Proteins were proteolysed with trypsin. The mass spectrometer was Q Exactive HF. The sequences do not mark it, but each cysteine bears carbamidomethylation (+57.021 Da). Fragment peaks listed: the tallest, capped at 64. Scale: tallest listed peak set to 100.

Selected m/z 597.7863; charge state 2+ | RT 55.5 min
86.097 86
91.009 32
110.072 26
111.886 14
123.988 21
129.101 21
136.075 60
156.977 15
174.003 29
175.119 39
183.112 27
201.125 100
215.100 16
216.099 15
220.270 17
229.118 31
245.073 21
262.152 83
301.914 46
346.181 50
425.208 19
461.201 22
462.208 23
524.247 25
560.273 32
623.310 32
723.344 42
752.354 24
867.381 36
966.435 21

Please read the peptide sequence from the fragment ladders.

The precursor ion at m/z 597.7863 carries charge 2+, so its neutral mass is 1193.558 Da.

Here is the y series, read from the C-terminus and starting from water plus a proton (19.018):
y1 175.119: +156.101 = R
y2 262.152: +87.033 = S
y4 524.247: +262.095 = possibly D + F, or M + M
y5 623.310: +99.063 = V
y6 752.354: +129.044 = E
y7 867.381: +115.027 = D
y8 966.435: +99.054 = V
Delta (MH+ - last y): 228.13 = possibly D + L/I, or E + V

These singly charged ions give only part of the sequence: [228.13 Da]VDEV[262.095 Da]SR.

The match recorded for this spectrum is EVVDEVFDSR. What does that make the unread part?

228.13 = EV (calculated 228.111)
262.095 = FD (calculated 262.095)
The peptide's calculated mass is 1193.556 Da.

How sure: 99%
Fragment annotation:
y1: 175.12
y2: 262.15
y4: 524.25
y5: 623.31
y6: 752.35
y7: 867.38
y8: 966.44
b2: 229.12
b4-H2O: 425.21
a2: 201.13
int VD: 215.10